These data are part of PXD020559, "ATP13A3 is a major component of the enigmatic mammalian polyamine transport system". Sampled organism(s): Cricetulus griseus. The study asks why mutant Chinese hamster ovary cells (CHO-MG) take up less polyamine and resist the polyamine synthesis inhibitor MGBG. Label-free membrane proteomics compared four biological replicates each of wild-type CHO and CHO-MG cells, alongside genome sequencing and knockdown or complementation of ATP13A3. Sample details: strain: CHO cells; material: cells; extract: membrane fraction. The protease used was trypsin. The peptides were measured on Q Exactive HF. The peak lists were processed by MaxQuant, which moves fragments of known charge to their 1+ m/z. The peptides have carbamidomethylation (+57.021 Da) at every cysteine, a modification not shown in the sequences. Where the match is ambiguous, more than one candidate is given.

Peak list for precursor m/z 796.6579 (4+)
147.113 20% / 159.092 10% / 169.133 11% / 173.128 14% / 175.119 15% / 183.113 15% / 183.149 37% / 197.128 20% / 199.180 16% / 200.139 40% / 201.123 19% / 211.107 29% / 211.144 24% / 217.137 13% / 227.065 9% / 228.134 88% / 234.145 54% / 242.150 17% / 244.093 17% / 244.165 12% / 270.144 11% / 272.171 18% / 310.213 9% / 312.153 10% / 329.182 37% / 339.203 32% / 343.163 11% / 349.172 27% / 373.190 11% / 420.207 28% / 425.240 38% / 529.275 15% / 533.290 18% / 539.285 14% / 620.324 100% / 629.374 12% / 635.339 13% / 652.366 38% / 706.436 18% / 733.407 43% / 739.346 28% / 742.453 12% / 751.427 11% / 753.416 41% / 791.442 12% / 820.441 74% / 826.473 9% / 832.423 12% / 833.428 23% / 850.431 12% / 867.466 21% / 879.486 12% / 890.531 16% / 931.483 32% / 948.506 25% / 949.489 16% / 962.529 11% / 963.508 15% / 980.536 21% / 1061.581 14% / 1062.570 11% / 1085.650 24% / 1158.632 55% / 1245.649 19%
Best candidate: NLTPVLDNLVQMIQDEDSPLQSLSLADSK (prob. 0.99)
PTMs: none; Explained intensity: 78%; Cleavages seen: 17 of 28; Observed mass: 3182.602 Da; Residues the ladder does not order: N1-L2, P4-D7, V10-D17
Matched peaks:
147.113 20% [y1] / 159.092 10% [unknown] / 169.133 11% [internal PV-CO] / 173.128 14% [internal SL-CO] / 175.119 15% [unknown] / 183.113 15% [internal SL-H2O] / 183.149 37% [internal PL-CO] / 197.128 20% [internal PV] / 199.180 16% [unknown] / 200.139 40% [a2] / 201.123 19% [internal SL] / 211.107 29% [b2-NH3] / 211.144 24% [internal PL] / 217.137 13% [unknown] / 227.065 9% [unknown] / 228.134 88% [b2] / 234.145 54% [y2] / 242.150 17% [internal IQ] / 244.093 17% [internal QD] / 244.165 12% [unknown] / 270.144 11% [unknown] / 272.171 18% [unknown] / 310.213 9% [internal PVL] / 312.153 10% [b3-NH3] / 329.182 37% [b3] / 339.203 32% [internal PLQ] / 343.163 11% [internal LDN] / 349.172 27% [y3] / 373.190 11% [internal QMI] / 420.207 28% [y4] / 425.240 38% [internal PVLD] / 529.275 15% [unknown] / 533.290 18% [y5] / 539.285 14% [internal PVLDN] / 620.324 100% [y6] / 629.374 12% [unknown] / 635.339 13% [unknown] / 652.366 38% [internal PVLDNL] / 706.436 18% [unknown] / 733.407 43% [y7] / 739.346 28% [unknown] / 742.453 12% [unknown] / 751.427 11% [unknown] / 753.416 41% [b7] / 791.442 12% [unknown] / 820.441 74% [y8] / 826.473 9% [unknown] / 832.423 12% [unknown] / 833.428 23% [unknown] / 850.431 12% [b8-NH3] / 867.466 21% [b8] / 879.486 12% [unknown] / 890.531 16% [unknown] / 931.483 32% [y9-NH3] / 948.506 25% [y9] / 949.489 16% [unknown] / 962.529 11% [b9-H2O] / 963.508 15% [b9-NH3] / 980.536 21% [b9] / 1061.581 14% [y10] / 1062.570 11% [b10-NH3] / 1085.650 24% [unknown] / 1158.632 55% [y11] / 1245.649 19% [y12]